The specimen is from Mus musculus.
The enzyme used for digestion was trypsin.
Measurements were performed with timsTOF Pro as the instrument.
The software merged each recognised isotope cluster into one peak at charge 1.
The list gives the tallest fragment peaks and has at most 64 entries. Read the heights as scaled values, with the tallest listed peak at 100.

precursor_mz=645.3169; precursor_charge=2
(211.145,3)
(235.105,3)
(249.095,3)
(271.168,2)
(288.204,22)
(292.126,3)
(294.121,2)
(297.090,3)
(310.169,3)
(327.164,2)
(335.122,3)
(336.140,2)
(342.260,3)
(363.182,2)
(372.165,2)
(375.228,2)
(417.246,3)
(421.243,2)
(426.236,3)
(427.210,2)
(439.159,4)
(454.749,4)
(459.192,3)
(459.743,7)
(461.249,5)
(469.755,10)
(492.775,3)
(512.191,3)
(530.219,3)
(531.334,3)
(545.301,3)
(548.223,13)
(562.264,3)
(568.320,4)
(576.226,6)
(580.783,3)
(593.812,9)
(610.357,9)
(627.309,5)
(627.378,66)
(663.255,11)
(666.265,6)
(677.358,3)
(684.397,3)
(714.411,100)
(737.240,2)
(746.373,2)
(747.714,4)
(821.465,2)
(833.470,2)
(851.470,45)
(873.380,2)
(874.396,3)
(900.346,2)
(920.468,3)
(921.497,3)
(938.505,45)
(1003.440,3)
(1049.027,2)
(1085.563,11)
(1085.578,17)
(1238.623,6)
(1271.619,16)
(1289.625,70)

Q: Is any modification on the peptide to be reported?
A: Modifications to report: none.

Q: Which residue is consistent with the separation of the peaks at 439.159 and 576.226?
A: The gap amounts to 137.067; the matching residue is histidine (H) at residue mass 137.059.

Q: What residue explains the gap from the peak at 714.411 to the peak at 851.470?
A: Gap: 137.059 | Match: histidine (H) | Residue mass: 137.059

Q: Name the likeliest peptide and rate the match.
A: CTFSHSPIELR (0.99)

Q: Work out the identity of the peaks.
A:
y6+: 714.41
p+: 1289.63
y5+: 627.38
y7+: 851.47
y8+: 938.51
y2+: 288.20
y9+: 1085.58
a5+: 548.22
b6+: 663.26
y8++: 469.76
y10++: 593.81
y5-NH3+: 610.36
b5+: 576.23
y8-NH3++: 461.25
b4+: 439.16
y3+: 417.25
y8-NH3+: 921.50
y7++: 426.24
int FS: 235.11
int PI: 211.15
b8+: 873.38
y7-H2O+: 833.47
int FSH: 372.17

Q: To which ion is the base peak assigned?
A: m/z 714.411: y6+, the last 6 residues (SPIELR), charge 1+.

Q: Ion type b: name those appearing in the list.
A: b4, b5, b6 and b8.

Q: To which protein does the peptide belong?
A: Cysteine-rich secretory protein 3 (Crisp3, Q03402), residues 80 to 90 (other genes whose proteins hold it: 1).

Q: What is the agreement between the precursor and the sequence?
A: The theoretical m/z is 645.3190, which gives an error of -3.2 ppm.